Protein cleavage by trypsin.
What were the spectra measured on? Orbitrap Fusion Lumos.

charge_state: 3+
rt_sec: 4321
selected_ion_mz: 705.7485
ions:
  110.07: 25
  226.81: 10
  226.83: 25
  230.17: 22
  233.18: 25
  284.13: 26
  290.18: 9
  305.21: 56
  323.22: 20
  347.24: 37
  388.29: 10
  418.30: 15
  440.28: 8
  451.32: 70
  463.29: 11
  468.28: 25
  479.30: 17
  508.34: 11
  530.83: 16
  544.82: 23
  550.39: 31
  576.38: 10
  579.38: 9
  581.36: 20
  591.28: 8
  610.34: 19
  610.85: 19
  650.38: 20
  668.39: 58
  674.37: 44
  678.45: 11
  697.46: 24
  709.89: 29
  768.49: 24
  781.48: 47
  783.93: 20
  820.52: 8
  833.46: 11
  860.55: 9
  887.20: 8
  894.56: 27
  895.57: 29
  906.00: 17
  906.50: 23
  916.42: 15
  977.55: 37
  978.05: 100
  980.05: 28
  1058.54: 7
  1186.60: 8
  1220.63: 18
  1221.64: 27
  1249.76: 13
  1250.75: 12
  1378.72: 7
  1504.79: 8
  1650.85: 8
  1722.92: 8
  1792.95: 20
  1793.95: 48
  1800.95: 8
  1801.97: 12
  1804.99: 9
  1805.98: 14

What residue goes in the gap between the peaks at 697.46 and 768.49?
The gap comes to 71.03. The residue that fits is alanine (A), residue mass 71.04.

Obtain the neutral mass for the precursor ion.
Using (m/z − 1.00728) × 3, the mass is 2114.224 Da.

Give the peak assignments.
305.21	tag ion
451.32	y1
463.29	b3^2
544.82	b4^2
550.39	y2
610.34	b5^2
610.85	b5^2 M+1
674.37	b6^2
697.46	y3
709.89	b7^2
768.49	y4
1378.72	y9

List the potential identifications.
[+304.2071]-K[+304.2071]MGYMQAFVK[+304.2071] [99%]

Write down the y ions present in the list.
y1, y2, y3, y4 and y9.

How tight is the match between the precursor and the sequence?
theoretical_mz=705.7473; error=+1.6 ppm.

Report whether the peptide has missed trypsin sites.
The number of missed sites is 1: after K1.